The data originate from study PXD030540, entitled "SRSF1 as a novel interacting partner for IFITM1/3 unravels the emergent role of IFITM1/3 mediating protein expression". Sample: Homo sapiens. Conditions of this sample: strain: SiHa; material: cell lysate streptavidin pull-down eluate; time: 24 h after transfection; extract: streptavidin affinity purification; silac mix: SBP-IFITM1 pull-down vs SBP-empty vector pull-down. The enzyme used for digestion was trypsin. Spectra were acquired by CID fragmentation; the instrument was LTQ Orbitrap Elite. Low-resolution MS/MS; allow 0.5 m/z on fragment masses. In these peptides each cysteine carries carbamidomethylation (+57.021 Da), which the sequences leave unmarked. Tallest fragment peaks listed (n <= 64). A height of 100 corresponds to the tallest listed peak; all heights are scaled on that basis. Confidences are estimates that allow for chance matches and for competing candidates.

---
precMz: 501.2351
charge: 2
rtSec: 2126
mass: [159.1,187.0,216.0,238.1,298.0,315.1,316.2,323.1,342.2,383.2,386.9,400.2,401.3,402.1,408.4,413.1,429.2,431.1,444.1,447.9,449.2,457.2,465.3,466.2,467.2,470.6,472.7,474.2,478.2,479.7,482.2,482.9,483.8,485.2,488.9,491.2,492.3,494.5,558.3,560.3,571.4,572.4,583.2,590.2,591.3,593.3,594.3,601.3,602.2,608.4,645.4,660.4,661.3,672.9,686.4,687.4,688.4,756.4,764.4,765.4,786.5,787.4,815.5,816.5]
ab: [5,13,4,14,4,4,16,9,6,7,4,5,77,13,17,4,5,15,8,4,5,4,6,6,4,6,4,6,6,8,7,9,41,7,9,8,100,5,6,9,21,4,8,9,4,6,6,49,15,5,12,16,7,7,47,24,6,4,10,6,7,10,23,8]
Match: DAEDAVYGR[+6.0201]
Confidence in the match: 0.99
Precursor mass error: -0.1 ppm; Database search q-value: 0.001; Species: Homo sapiens; Neutral mass: 1000.456 Da
Explained peaks: 159.1 [a2], 187.0 [b2], 238.1 [y2], 298.0 [b3-18], 316.2 [b3], 401.3 [y3], 402.1 [y3 M+1], 408.4 [y7^2], 413.1 [b4-18], 431.1 [b4], 444.1 [y8^2], 474.2 [a5], 492.3 [precursor-18^2], 571.4 [y5], 572.4 [y5 M+1], 583.2 [b6-18], 601.3 [b6], 602.2 [b6 M+1], 686.4 [y6], 687.4 [y6 M+1], 764.4 [b7], 765.4 [b7 M+1], 815.5 [y7], 816.5 [y7 M+1]